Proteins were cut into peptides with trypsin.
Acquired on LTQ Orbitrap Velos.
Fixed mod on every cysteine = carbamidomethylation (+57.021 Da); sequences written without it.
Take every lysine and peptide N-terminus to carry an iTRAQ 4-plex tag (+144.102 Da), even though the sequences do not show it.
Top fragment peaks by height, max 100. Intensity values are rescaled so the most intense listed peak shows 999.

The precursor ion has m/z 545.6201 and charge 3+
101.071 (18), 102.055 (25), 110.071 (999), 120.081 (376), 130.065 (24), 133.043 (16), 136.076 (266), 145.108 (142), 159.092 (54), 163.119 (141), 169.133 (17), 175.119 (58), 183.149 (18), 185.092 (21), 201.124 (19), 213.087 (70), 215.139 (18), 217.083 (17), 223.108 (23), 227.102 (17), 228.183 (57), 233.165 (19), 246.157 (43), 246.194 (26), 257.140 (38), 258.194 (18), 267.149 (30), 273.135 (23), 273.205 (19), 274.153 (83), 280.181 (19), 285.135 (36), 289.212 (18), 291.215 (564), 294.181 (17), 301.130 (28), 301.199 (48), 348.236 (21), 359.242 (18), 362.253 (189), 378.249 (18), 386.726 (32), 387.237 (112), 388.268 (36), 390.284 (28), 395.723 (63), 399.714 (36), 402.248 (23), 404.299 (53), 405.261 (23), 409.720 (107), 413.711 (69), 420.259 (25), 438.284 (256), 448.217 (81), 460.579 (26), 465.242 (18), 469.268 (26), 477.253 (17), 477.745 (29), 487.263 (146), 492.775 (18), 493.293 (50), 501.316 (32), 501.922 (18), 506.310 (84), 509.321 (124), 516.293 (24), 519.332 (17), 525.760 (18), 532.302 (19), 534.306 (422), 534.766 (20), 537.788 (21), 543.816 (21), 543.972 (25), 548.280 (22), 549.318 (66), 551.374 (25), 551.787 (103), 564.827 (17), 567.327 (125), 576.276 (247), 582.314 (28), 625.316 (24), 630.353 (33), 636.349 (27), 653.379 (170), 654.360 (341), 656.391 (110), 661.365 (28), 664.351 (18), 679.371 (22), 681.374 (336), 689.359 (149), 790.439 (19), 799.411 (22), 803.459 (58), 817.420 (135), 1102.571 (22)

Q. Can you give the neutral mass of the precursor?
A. 1633.838 Da, calculated as (m/z − 1.00728) × 3.

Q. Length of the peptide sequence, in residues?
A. It has 10 residues.

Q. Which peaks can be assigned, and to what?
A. 110.071 (immonium H) | 291.215 (y1) | 534.306 (b3) | 120.081 (immonium F) | 654.360 (y4) | 681.374 (b4) | 136.076 (immonium Y) | 438.284 (y2) | 653.379 (a4) | 145.108 (whole tag) | 817.420 (y5) | 567.327 (y3) | 387.237 (b2) | 409.720 (b5^2) | 506.310 (a3) | 274.153 (b1) | 549.318 (y3-18) | 246.157 (a1) | 257.140 (FH-28 internal) | 285.135 (FH internal) | 477.745 (y6^2) | 301.130 (HY internal) | 636.349 (y4-18) | 102.055 (immonium E) | 516.293 (b3-18) | 273.135 (HY-28 internal) | 799.411 (y5-18) | 534.766 (b7^2) | 273.205 (y1-18) | 359.242 (a2) | 525.760 (b7-18^2) | 217.083 (SE internal)

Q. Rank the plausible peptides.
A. EIFFHYSEFK
Confidence: almost certain, 99%

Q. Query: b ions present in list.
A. b1, b2, b3, b4, b5 and b7.

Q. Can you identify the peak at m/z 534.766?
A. m/z 534.766 corresponds to b7^2, i.e. the first 7 residues (EIFFHYS), charge 2+.

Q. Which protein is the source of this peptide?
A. Cold shock domain-containing protein E1 (CSDE1, O75534), residues 208 to 217.